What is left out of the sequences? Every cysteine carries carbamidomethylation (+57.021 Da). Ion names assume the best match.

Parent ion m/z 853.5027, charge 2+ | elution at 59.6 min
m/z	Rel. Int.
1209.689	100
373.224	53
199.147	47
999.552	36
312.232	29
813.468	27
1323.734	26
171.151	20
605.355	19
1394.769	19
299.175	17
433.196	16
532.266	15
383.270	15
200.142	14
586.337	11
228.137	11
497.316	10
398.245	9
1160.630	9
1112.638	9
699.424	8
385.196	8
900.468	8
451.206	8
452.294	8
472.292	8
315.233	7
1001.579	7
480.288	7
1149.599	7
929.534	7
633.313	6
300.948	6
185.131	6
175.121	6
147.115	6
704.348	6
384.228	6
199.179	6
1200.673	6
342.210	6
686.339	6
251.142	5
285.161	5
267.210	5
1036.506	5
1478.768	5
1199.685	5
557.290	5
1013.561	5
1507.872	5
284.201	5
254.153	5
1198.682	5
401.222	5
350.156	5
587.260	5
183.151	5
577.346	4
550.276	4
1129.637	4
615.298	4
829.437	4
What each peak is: 1209.689 [y10] | 373.224 [y3] | 199.147 [b2] | 999.552 [y8] | 312.232 [b3] | 813.468 [y7] | 1323.734 [y11] | 171.151 [a2] | 605.355 [y10²⁺] | 1394.769 [y12] | 299.175 [internal-IAN] | 383.270 [b4] | 200.142 [internal-NL-CO] | 586.337 [y5] | 228.137 [internal-NL] | 497.316 [b5] | 398.245 [internal-VIAN] | 1112.638 [y9] | 699.424 [y6] | 472.292 [y4] | 480.288 [b5-NH3] | 185.131 [internal-IA] | 175.121 [y1] | 284.201 [internal-VIA] | 577.346 [b6-NH3]
Leading candidate: VVIANPLWNLNVPTR
How sure: 0.99
Modified residues: none
Molecular formula: C79H128N22O20
Calculated monoisotopic mass: 1704.9675 Da
Mass error: +13.7 ppm
Share of listed intensity explained: 68%
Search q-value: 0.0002
Source protein: FMN dependent NADH:quinone oxidoreductase (azoR, A0A2R7ZZ54)
Location: 96-110
Taxon: Carnobacterium divergens
Order not shown by the fragments: P13-T14
Apparently also in the isolation window: GLTYLFIAHDLSMVK (2+, m/z 854.47): 147.115 [y1] | 829.437 [y7] | 900.468 [y8] | 1013.561 [y9] | 1160.630 [y10]

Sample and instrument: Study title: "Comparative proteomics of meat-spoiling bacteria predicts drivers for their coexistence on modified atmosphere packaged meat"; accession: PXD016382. Experimental condition: material: bacterial cells; medium: meat simulation medium; time: exponential growth phase. Cleaved with trypsin. Which instrument and fragmentation? Q Exactive HF-X and HCD.